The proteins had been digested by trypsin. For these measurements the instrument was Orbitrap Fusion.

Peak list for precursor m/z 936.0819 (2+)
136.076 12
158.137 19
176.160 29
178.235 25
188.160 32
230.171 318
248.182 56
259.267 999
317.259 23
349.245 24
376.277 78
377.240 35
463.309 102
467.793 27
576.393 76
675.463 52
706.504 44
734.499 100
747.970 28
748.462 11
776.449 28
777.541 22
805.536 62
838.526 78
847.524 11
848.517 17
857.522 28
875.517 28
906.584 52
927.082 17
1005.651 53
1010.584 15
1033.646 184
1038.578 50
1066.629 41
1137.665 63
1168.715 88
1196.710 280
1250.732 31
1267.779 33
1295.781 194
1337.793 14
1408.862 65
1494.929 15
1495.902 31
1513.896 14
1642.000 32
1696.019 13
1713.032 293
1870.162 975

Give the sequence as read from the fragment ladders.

From precursor m/z 936.0819 and charge 2+, the neutral mass comes to 1870.149 Da.

Reading the y ions from the C-terminus, with water plus a proton (19.018) as the start:
y1 376.277: +357.259 = K(+229.16)
y2 463.309: +87.032 = S
y3 576.393: +113.084 = L/I
y4 675.463: +99.070 = V
y5 838.526: +163.063 = Y
y7 1066.629: +228.103 = perhaps D + L/I, or E + V, or M + P, or N + N (order unknown)
y8 1137.665: +71.036 = A
y9 1494.929: +357.264 = K(+229.16)
End of the y ladder to MH+: 376.23 = F with the terminal +229.16

From a start of one proton (1.007), the b ions read from the N-terminal end:
b1 377.240: +376.233 = F with the terminal +229.16
b2 734.499: +357.259 = K(+229.16)
b3 805.536: +71.037 = A
b5 1033.646: +228.110 = perhaps D + L/I, or E + V, or M + P (order unknown)
b6 1196.710: +163.064 = Y
b7 1295.781: +99.071 = V
b8 1408.862: +113.081 = L/I
b9 1495.902: +87.040 = S
From the end of the b ladder to the whole peptide (MH+, less water): 357.24 = K(+229.16)

So far the sequence reads [TMT6plex]-FK[TMT6plex]A(228.110 Da)YVLSK[TMT6plex], with masses in place of the unread parts. I and L are not distinguished.

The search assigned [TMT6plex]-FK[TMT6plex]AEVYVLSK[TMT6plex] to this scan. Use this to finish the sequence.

EV accounts for the 228.110 gap (calc. 228.111).
The whole peptide comes to 1870.154 Da, against 1870.149 measured.

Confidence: 0.99
Fragment assignments: immonium Y at 136.076; tag ion at 230.171; a1 at 349.245; y1 at 376.277; b1 at 377.240; y2 at 463.309; y3 at 576.393; y4 at 675.463; a2 at 706.504; b2 at 734.499; y9 2+ at 747.970; a3 at 777.541; b3 at 805.536; y5 at 838.526; parent-H2O 2+ at 927.082; a5 at 1005.651; b5 at 1033.646; y7 at 1066.629; y8 at 1137.665; a6 at 1168.715; b6 at 1196.710; a7 at 1267.779; b7 at 1295.781; b8 at 1408.862; y9 at 1494.929; b9 at 1495.902